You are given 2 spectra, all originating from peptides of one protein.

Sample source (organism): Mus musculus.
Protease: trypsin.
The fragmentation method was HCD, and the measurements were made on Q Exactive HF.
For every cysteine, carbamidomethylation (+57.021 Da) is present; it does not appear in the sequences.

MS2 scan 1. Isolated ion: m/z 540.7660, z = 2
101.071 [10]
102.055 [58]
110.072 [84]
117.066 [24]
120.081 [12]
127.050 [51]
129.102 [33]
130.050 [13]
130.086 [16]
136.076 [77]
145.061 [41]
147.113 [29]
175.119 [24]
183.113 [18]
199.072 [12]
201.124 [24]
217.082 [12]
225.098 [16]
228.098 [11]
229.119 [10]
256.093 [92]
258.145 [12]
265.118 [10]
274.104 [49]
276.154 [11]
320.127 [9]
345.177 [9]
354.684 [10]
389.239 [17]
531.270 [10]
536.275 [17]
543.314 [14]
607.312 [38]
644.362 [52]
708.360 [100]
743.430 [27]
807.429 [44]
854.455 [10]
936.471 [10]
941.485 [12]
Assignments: 147.113 = y1 +K; 276.154 = y2 +E; 389.239 = y3 +L; 536.275 = y4 +M[Oxidation]; 607.312 = y5 +A; 708.360 = y6 +T; 354.684 = y6^2+; 807.429 = y7 +V; 936.471 = y8 +E; 145.061 = b2 +GS; 274.104 = b3 +E; 129.102 = y1-18; 130.086 = y1-17; 258.145 = y2-18; 543.314 = y5-64; 644.362 = y6-64; 743.430 = y7-64; 127.050 = b2-18; 256.093 = b3-18; 117.066 = a2; 183.113 = int VT-18; 199.072 = int SE-18; 201.124 = int VT; 217.082 = int SE; 229.119 = int EV; 320.127 = int TAM[Oxidation]; 102.055 = immonium E
Candidate: GSEVTAM[Oxidation]LEK
Match confidence: confident, 99%

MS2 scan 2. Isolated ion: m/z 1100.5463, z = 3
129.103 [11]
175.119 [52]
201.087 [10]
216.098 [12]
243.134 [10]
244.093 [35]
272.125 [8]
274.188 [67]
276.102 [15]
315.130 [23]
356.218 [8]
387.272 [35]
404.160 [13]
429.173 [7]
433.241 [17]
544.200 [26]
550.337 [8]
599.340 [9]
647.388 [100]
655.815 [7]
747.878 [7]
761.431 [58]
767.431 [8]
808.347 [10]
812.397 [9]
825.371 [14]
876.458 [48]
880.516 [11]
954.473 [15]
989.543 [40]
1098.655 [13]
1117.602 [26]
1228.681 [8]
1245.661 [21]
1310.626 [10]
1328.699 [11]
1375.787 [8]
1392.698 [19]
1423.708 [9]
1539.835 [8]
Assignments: 175.119 = y1 +R; 274.188 = y2 +V; 387.272 = y3 +I; 550.337 = y4 +Y; 647.388 = y5 +P; 761.431 = y6 +N; 876.458 = y7 +D; 989.543 = y8 +L; 1117.602 = y9 +Q; 1245.661 = y10 +Q; 1392.698 = y11 +M[Oxidation]; 244.093 = b2 +NE; 315.130 = b3 +A; 429.173 = b4 +N; 544.200 = b5 +D; 825.371 = b8 +PAL; 1310.626 = b12; 655.815 = b12^2+; 1423.708 = b13 +L; 747.878 = b14^2+ +A; 812.397 = b15^2+ +E; 954.473 = b18^2+ +ANV; 1328.699 = y11-64; 808.347 = b8-17; 216.098 = a2; 201.087 = int EA; 243.134 = int EL; 272.125 = int AEA; 276.102 = int M[Oxidation]Q; 356.218 = int ELL; 404.160 = int M[Oxidation]QQ
Candidate: NEANDPALKDELLAEANVM[Oxidation]QQLDNPYIVR
Match confidence: confident, 99%

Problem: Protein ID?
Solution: Tyrosine-protein kinase SYK (Syk, P48025).

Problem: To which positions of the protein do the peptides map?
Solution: NEANDPALKDELLAEANVMQQLDNPYIVR (400-428), GSEVTAMLEK (572-581).

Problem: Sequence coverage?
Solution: The sequence coverage is 39 of 629 residues, equal to 6%.